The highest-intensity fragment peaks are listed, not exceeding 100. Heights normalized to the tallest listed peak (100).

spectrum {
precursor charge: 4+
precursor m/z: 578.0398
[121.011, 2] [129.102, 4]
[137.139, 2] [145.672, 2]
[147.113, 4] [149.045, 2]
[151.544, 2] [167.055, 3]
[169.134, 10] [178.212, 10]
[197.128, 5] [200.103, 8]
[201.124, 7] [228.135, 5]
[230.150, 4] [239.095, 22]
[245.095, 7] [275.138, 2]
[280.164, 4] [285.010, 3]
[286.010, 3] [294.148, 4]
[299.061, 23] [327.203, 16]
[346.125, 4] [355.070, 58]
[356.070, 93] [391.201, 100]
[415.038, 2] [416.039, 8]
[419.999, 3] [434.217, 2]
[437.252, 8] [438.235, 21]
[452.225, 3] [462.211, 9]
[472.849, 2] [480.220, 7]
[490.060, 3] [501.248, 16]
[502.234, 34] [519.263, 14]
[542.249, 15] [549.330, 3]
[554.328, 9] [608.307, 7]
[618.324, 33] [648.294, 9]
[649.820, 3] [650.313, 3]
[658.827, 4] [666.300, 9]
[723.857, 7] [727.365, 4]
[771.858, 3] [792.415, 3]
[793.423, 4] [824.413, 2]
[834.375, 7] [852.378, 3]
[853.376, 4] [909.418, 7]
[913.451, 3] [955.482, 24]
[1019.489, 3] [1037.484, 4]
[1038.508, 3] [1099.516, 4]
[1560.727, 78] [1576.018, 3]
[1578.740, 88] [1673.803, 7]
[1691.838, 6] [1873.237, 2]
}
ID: ENVHWWGKPVTEDIVQPM[Oxidation]K - 0.99
Molecular formula: C105H157N27O30S
Calculated mass: 2308.1310 Da
Precursor error: -0.4 ppm
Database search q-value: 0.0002
Organism: Trichoplusia ni
Fragment matches:
147.113  y1
294.148  y2
391.201  y3
519.263  y4
618.324  y5
727.365  y18^3
480.220  b4
666.300  b5
852.378  b6
909.418  b7
1037.484  b8
1578.740  b13
1691.838  b14
129.102  y1-18
230.150  y2-64
327.203  y3-64
501.248  y4-18
502.234  y4-17
554.328  y5-64
462.211  b4-18
648.294  b5-18
834.375  b6-18
1019.489  b8-18
608.307  b10-18^2
658.827  b11-18^2
723.857  b12-17^2
1560.727  b13-18
1673.803  b14-18
452.225  a4
169.134  int PV-28
197.128  int PV
201.124  int VT
228.135  int VQ
245.095  int PM[Oxidation]
346.125  int TED
542.249  int PVTED

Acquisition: Species listed for the study: Spodoptera frugiperda and Trichoplusia ni. Conditions of this sample: strain: High Five; material: cells; extract: tryptic peptides, high pH reversed-phase prefractionated; method: MaxQuant Andromeda peak list, HCD FTMS. The sample was digested using trypsin. These are deconvoluted peaks, so an ion of higher charge, the precursor included, can appear at its 1+ m/z.